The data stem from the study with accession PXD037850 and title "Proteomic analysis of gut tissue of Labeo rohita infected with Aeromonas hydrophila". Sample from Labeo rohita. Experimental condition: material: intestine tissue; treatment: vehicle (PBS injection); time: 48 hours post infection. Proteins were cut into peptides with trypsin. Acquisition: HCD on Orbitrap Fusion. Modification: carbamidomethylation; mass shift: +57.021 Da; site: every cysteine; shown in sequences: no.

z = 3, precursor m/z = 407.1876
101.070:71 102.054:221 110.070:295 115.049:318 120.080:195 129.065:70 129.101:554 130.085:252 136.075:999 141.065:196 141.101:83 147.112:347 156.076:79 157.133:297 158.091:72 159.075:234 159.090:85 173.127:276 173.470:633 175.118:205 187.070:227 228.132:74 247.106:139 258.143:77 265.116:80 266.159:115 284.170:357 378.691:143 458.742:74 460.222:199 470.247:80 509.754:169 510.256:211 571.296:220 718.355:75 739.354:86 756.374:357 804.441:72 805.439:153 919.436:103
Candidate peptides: {"GGGEYGQTWHK": "99%"}
PTMs: none | Bonds covered: 7 of 10 | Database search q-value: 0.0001 | Observed mass: 1218.541 Da
Matched peaks: 101.07 [immonium Q]; 102.05 [immonium E]; 110.07 [immonium H]; 115.05 [b2]; 129.10 [y1-H2O]; 130.09 [y1-NH3]; 136.08 [immonium Y]; 147.11 [y1]; 159.08 [int. GE-CO]; 159.09 [immonium W]; 187.07 [int. GE]; 266.16 [y2-H2O]; 284.17 [y2]; 378.69 [y6^2]; 460.22 [y7^2]; 470.25 [y3]; 571.30 [y4]; 739.35 [y6-NH3]; 756.37 [y6]; 919.44 [y7]